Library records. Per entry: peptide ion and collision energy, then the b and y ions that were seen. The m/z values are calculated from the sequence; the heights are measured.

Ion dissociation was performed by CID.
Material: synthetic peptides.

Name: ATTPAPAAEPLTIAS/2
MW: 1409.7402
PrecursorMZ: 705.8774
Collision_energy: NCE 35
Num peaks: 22
274.14 18 b3
290.17 36 y3
371.19 12 b4
391.22 56 y4
442.23 373 b5
504.30 35 y5
539.28 24 b6
601.36 999 y6
610.32 291 b7
681.36 560 b8
730.40 728 y7
801.44 101 y8
810.40 727 b9
872.47 22 y9
907.45 12 b10
969.53 799 y10
1020.54 93 b11
1040.56 11 y11
1121.58 218 b12
1137.61 143 y12
1234.67 306 b13
1305.70 5 b14

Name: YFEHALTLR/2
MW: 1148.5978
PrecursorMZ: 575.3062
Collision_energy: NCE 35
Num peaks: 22
175.12 64 y1
287.19 4 y5²⁺
288.20 79 y2
289.12 8 b4²⁺
311.14 241 b2
355.72 493 y6²⁺
381.18 22 b6²⁺
389.25 314 y3
420.24 335 y7²⁺
431.71 4 b7²⁺
440.18 72 b3
488.25 3 b8²⁺
493.77 504 y8²⁺
502.33 610 y4
577.24 5 b4
648.28 272 b5
710.43 999 y6
761.36 167 b6
839.47 934 y7
862.41 50 b7
975.49 54 b8
986.54 43 y8

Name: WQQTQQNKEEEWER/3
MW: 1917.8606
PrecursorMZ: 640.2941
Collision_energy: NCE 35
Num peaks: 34
245.62 2 y3²⁺
304.16 11 y2
310.15 2 y4²⁺
315.15 115 b2
374.67 1 y5²⁺
439.19 4 y6²⁺
443.20 27 b3
490.24 79 y3
503.24 39 y7²⁺
544.25 14 b4
560.26 57 y8²⁺
586.28 64 b9²⁺
619.28 99 y4
650.80 8 b10²⁺
672.31 14 b5
688.32 23 y10²⁺
715.32 16 b11²⁺
738.84 255 y11²⁺
748.33 72 y5
800.37 10 b6
802.87 999 y12²⁺
808.36 9 b12²⁺
866.90 169 y13²⁺
872.88 21 b13²⁺
877.37 80 y6
914.41 7 b7
1005.46 8 y7
1042.51 1 b8
1119.51 3 y8
1171.55 3 b9
1247.57 1 y9
1300.59 1 b10
1375.62 1 y10
1429.63 1 b11

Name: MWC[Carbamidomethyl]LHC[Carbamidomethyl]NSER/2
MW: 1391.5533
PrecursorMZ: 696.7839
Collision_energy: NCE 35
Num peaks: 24
304.16 22 y2
318.13 192 b2
391.19 47 y3
401.67 52 y6²⁺
444.67 11 b6²⁺
458.21 26 y7²⁺
478.16 391 b3
501.69 34 b7²⁺
505.24 178 y4
538.22 715 y8²⁺
545.21 17 b8²⁺
591.24 79 b4
609.73 70 b9²⁺
631.26 466 y9²⁺
665.27 908 y5
728.30 247 b5
802.33 999 y6
888.33 119 b6
915.41 606 y7
1002.37 66 b7
1075.44 558 y8
1089.41 41 b8
1218.45 119 b9
1261.52 29 y9

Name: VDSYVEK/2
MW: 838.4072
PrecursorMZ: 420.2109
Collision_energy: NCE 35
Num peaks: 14
147.11 31 y1
215.10 422 b2
269.65 1 y4²⁺
276.16 36 y2
302.13 33 b3
313.16 4 y5²⁺
370.68 3 y6²⁺
375.22 86 y3
465.20 15 b4
538.29 69 y4
564.27 14 b5
625.32 999 y5
693.31 24 b6
740.35 447 y6

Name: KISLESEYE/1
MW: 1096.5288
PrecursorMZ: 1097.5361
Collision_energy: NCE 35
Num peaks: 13
311.12 4 y2
329.22 7 b3
440.17 26 y3
442.30 28 b4
527.20 21 y4
571.34 165 b5
656.24 28 y5
658.38 73 b6
769.33 162 y6
787.42 542 b7
856.36 96 y7
950.48 999 b8
969.44 50 y8

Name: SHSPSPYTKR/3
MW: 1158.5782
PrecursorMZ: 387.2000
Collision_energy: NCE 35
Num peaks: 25
113.05 1 b2²⁺
152.11 11 y2²⁺
156.57 7 b3²⁺
175.12 198 y1
202.63 19 y3²⁺
205.10 12 b4²⁺
225.10 352 b2
284.17 21 y4²⁺
297.14 50 b6²⁺
303.21 137 y2
312.13 85 b3
332.69 280 y5²⁺
378.67 229 b7²⁺
404.26 138 y3
424.73 348 y7²⁺
429.19 155 b8²⁺
468.25 999 y8²⁺
493.24 214 b9²⁺
496.22 82 b5
536.78 9 y9²⁺
567.32 60 y4
593.27 6 b6
664.38 87 y5
751.41 9 y6
756.33 11 b7

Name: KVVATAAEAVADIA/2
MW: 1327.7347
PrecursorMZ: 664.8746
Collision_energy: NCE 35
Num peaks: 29
203.14 16 y2
228.17 4 b2
318.17 17 y3
321.20 1 b7²⁺
327.24 24 b3
389.20 56 y4
398.28 33 b4
421.24 13 b9²⁺
470.78 44 b10²⁺
488.27 38 y5
499.32 66 b5
559.31 54 y6
563.81 452 b12²⁺
570.36 253 b6
620.35 999 b13²⁺
641.40 64 b7
688.35 22 y7
759.39 24 y8
770.44 54 b8
830.43 25 y9
841.48 61 b9
931.47 14 y10
940.55 152 b10
1002.51 26 y11
1011.58 56 b11
1101.58 7 y12
1126.61 203 b12
1200.65 3 y13
1239.69 3 b13

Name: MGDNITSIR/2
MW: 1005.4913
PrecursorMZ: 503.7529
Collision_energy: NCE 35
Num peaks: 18
175.12 45 y1
189.07 36 b2
288.20 49 y2
295.19 1 y5²⁺
304.10 52 b3
375.24 235 y3
409.72 15 y7²⁺
418.14 78 b4
438.23 50 y8²⁺
476.28 999 y4
531.22 256 b5
589.37 147 y5
632.27 65 b6
703.41 122 y6
719.30 13 b7
818.44 113 y7
832.39 25 b8
875.46 280 y8